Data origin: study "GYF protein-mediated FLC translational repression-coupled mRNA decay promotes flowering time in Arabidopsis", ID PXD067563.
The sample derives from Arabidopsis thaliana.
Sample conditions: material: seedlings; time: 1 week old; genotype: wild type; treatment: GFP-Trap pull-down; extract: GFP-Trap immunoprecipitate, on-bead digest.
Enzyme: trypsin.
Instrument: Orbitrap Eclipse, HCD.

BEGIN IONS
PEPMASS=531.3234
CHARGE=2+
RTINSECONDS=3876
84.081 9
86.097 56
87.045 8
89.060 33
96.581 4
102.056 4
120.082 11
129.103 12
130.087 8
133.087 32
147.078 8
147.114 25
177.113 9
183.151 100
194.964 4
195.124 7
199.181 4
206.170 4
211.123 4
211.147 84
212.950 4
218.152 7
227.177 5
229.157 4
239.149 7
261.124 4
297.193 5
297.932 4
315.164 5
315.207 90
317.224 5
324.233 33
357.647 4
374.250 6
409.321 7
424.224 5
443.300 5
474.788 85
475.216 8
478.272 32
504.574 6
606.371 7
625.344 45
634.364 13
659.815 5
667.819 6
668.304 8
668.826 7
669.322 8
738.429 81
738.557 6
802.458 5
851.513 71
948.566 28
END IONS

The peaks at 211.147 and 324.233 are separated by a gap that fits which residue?
Gap of 113.086 observed, consistent with residue mass 113.084 for leucine or isoleucine (L/I).

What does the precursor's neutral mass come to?
Take the m/z, subtract 1.00728, multiply what remains by 2, and you get 1060.632 Da.

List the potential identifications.
LPLLFYPAK (prob. 0.99)

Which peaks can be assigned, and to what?
- 84.081: imm(K-NH3)
- 86.097: imm(L/I)
- 120.082: imm(F)
- 129.103: y1-H2O
- 130.087: y1-NH3
- 147.114: y1
- 183.151: a2
- 199.181: internal LL-CO
- 211.147: b2
- 218.152: y2
- 227.177: internal LL
- 261.124: internal YP
- 315.207: y3
- 324.233: b3
- 374.250: internal LLF
- 474.788: y8++
- 478.272: y4
- 625.344: y5
- 634.364: internal PLLFY
- 738.429: y6
- 851.513: y7
- 948.566: y8

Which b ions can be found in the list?
b2 and b3.